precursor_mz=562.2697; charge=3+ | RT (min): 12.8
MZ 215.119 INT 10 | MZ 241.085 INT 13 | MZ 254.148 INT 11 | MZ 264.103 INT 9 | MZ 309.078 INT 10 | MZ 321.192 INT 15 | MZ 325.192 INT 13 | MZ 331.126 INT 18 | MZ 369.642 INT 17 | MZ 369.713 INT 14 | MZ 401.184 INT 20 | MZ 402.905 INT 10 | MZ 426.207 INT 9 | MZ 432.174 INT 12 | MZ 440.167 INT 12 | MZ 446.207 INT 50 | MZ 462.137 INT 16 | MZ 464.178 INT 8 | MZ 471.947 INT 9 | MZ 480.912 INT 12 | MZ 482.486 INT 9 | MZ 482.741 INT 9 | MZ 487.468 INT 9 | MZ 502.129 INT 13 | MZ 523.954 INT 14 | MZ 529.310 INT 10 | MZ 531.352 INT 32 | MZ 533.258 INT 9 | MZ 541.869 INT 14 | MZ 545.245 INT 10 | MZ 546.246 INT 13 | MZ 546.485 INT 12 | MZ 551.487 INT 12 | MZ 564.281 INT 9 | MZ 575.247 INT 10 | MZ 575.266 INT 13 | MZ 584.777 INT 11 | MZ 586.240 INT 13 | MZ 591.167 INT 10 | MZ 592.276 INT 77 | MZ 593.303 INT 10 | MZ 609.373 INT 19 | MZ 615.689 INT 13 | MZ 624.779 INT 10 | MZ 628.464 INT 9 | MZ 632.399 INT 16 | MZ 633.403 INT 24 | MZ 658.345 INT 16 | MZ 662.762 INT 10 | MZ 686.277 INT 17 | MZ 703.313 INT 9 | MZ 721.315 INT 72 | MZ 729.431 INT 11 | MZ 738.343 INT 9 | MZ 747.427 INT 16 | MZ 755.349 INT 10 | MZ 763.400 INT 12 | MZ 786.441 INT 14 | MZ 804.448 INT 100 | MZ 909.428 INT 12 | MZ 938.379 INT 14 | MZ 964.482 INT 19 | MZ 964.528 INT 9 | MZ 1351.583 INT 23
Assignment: KGYNEEC(cam)GDTGILTK, fairly confident, 90%
Formula: C70H113N19O27S
Theoretical neutral mass: 1683.7774 Da
Mass error: +5.9 ppm
Bonds covered: 6 of 14
Fragment annotation: 531.352 y5, 632.399 y6, 747.427 y7, 804.448 y8, 964.482 y9, 482.741 y9²⁺, 592.276 b5, 721.315 b6, 938.379 b8, 786.441 y8-H2O, 446.207 b4-NH3, 575.247 b5-NH3, 703.313 b6-H2O, 432.174 b7-H2O²⁺, 321.192 a3, 564.281 a5, 331.126 GDTG internal, 464.178 GYNE internal

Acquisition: Proteins were digested with trypsin. Mass spectrometer used: timsTOF Pro.